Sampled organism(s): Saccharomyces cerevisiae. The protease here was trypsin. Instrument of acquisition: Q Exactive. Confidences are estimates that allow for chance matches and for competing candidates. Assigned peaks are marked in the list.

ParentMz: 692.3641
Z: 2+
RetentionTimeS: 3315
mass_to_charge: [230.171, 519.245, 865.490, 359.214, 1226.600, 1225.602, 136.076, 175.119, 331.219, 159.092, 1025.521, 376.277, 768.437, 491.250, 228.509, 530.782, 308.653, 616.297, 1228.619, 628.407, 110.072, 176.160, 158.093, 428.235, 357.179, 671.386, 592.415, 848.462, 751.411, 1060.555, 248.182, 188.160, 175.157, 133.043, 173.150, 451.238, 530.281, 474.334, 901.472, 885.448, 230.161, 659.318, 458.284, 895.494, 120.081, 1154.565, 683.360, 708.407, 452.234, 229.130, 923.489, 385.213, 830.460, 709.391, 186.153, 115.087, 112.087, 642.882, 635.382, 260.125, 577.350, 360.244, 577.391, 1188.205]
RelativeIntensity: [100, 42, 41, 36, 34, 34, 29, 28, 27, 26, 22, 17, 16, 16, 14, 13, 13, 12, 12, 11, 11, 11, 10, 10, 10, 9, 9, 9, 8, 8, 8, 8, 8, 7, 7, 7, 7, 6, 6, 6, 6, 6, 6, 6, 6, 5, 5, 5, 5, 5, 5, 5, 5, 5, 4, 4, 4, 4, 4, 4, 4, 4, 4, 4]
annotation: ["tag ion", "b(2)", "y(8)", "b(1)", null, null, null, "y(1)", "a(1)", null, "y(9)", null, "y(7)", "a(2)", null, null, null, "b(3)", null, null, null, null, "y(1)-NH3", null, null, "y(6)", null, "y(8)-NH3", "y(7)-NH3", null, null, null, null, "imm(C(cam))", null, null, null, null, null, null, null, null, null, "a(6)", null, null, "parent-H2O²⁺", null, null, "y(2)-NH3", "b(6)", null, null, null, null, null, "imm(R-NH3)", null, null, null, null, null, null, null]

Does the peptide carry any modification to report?
Yes, it is modified: a TMT 6/10/11-plex tag on the N-terminus and carbamidomethylation on C2.

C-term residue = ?
Arginine, R.

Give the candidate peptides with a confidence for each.
[+229.1629]-EC[+57.0215]PPPLTNAR
Probability correct: 99%

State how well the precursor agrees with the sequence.
The expected m/z is 692.3662, making the error -3.1 ppm.